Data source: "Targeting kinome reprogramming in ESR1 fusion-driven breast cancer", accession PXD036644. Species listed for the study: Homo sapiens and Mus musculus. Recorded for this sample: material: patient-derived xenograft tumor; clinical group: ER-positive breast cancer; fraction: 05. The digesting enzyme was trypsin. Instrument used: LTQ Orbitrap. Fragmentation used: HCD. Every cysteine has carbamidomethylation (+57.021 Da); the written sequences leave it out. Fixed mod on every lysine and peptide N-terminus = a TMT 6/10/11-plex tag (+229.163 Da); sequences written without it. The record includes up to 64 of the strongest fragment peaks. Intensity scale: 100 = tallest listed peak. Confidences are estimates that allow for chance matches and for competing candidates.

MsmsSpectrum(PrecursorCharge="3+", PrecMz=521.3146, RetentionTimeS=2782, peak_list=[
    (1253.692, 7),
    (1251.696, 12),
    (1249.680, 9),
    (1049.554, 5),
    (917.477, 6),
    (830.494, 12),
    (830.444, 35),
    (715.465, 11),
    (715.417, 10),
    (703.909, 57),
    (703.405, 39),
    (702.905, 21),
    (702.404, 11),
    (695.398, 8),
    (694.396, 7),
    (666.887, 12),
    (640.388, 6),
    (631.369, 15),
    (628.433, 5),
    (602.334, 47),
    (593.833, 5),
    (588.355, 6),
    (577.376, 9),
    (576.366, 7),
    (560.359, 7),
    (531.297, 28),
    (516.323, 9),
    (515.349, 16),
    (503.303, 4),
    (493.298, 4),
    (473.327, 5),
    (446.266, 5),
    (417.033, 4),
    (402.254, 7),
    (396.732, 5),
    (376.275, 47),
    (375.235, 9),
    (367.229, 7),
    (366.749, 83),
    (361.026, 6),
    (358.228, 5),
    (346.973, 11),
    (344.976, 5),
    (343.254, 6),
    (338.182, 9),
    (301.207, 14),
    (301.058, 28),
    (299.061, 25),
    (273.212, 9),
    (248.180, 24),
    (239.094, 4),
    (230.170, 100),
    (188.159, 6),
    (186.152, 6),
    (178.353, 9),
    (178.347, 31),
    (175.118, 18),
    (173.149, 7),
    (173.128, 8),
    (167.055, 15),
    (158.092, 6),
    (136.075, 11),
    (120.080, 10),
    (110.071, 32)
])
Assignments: 376.275 (y1); 366.749 (y4^2); 516.323 (y7^2); 631.369 (y9^2); 301.207 (b1); 402.254 (b2); 531.297 (b3); 602.334 (b4); 715.417 (b5); 830.444 (b6); 917.477 (b7); 593.833 (b9^2); 515.349 (y2-NH3); 628.433 (y3-NH3); 715.465 (y4-NH3); 830.494 (y5-NH3); 273.212 (a1); 503.303 (a3); 230.170 (whole tag)
Potential peptides:
1. ATEAIDSLRK [0.99]
Modified residues: only the fixed ones | Theoretical neutral mass: 1560.9241 Da | Precursor mass error: -1.4 ppm | Cleavages seen: 8 of 9